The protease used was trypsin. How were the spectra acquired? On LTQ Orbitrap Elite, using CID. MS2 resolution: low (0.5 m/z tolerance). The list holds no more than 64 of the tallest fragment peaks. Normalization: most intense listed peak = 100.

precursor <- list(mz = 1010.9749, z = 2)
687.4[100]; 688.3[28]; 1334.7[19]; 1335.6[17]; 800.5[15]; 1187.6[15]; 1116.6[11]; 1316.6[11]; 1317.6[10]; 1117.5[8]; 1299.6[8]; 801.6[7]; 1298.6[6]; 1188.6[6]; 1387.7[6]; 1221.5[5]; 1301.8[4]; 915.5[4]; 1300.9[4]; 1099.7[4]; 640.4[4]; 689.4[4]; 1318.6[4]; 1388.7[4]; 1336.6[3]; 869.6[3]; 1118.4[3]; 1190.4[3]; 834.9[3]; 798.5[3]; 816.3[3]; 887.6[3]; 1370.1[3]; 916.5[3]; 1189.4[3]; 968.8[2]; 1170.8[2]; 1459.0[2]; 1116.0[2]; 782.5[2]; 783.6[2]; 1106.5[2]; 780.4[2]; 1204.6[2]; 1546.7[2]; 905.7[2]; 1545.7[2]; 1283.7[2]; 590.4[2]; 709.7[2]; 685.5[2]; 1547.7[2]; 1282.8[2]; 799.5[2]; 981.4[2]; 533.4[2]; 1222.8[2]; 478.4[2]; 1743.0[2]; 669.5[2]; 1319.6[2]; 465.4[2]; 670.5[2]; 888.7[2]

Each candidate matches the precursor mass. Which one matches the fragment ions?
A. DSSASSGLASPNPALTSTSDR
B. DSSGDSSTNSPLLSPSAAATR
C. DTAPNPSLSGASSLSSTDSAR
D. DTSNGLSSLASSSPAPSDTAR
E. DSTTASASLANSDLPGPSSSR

Final answer: E, DSTTASASLANSDLPGPSSSR.

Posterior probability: 99%
Fragment annotation: y6 590.4; y7 687.4; y7 isotope 688.3; y8-H2O 782.5; y8 800.5; y8 isotope 801.6; b9-H2O 816.3; b10-H2O 887.6; b10-H2O isotope 888.7; y9 915.5; y9 isotope 916.5; b12 1106.5; y11 1116.6; y11 isotope 1117.5; y12 1187.6; y12 isotope 1188.6; b13-NH3 1204.6; b13 1221.5; y13-NH3 1283.7; b14-H2O 1316.6; b14 1334.7; b14 isotope 1335.6; y14 1387.7; y14 isotope 1388.7; y16 1545.7; y16 isotope 1546.7